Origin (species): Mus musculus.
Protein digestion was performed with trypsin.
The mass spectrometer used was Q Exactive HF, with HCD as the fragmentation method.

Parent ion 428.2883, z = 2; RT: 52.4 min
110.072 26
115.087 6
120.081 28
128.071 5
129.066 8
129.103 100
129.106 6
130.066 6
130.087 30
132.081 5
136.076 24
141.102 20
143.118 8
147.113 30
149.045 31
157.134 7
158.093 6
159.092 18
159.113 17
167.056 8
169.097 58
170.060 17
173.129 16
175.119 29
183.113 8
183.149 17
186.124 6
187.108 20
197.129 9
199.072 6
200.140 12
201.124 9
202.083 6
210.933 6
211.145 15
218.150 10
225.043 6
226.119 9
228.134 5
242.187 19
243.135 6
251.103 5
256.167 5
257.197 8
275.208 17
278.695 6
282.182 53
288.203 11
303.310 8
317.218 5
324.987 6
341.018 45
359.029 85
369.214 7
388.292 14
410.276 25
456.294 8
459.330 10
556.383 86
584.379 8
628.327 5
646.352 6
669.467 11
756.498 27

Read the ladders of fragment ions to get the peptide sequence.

The precursor at m/z 428.2883 with charge 2+ has a neutral mass of 854.562 Da.

From a start of water plus a proton (19.018), the y ions read from the C-terminal end:
y1 147.113: +128.095 = K
y2 275.208: +128.095 = K
y3 388.292: +113.084 = L/I
y4 459.330: +71.038 = A
y5 556.383: +97.053 = P
y6 669.467: +113.084 = L/I
y7 756.498: +87.031 = S
Delta mass, final y ion to intact peptide (MH+): 99.07 = V

Match: VSLPALKK, calculated mass 854.559 Da. Telling L from I takes more than these masses.

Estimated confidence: 99%
Annotated peaks:
| m/z | ion |
|---|---|
| 147.113 | y1 |
| 275.208 | y2 |
| 388.292 | y3 |
| 459.330 | y4 |
| 556.383 | y5 |
| 278.695 | y5++ |
| 669.467 | y6 |
| 756.498 | y7 |
| 187.108 | b2 |
| 129.103 | y1-H2O |
| 130.087 | y1-NH3 |
| 257.197 | y2-H2O |
| 169.097 | b2-H2O |
| 282.182 | b3-H2O |
| 159.113 | a2 |
| 369.214 | internal SLPA |
| 410.276 | internal PALK |